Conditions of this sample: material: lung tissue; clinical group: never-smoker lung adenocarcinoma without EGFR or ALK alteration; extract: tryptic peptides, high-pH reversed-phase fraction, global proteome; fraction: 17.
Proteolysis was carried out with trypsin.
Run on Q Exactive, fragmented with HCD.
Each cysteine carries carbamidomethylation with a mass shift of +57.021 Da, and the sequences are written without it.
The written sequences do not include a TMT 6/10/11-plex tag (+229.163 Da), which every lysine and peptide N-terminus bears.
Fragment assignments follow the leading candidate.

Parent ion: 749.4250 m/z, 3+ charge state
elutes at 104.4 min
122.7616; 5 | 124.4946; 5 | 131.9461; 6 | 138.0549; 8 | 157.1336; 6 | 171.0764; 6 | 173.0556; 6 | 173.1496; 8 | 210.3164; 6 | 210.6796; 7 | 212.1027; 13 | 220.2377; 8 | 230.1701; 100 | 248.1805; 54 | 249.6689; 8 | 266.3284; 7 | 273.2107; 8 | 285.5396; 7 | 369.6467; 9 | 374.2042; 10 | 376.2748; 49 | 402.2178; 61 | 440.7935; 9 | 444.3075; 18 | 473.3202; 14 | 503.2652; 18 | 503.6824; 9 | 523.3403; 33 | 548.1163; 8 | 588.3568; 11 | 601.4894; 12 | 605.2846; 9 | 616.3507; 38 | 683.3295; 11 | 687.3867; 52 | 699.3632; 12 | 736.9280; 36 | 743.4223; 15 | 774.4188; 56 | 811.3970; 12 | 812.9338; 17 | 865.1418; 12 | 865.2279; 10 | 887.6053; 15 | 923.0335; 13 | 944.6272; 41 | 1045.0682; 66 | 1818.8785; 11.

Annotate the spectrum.
376.2748 y1 +K, 887.6053 y4 +PGK, 444.3075 y4^2+, 944.6272 y5 +G, 523.3403 y6^2+ +T, 736.9280 y10^2+, 923.0335 y14^2+, 402.2178 b2 +GD, 503.2652 b3 +T, 616.3507 b4 +L, 687.3867 b5 +A, 774.4188 b6 +S, 588.3568 a4, 743.4223 parent-18^3+, 212.1027 internal PN, 230.1701 whole tag

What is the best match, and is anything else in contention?
GDTLASPNSETGPGKK
Confidence: 99%

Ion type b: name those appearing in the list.
b2, b3, b4, b5 and b6.

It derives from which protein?
Rho GTPase-activating protein 25 (ARHGAP25, P42331), residues 528 to 543.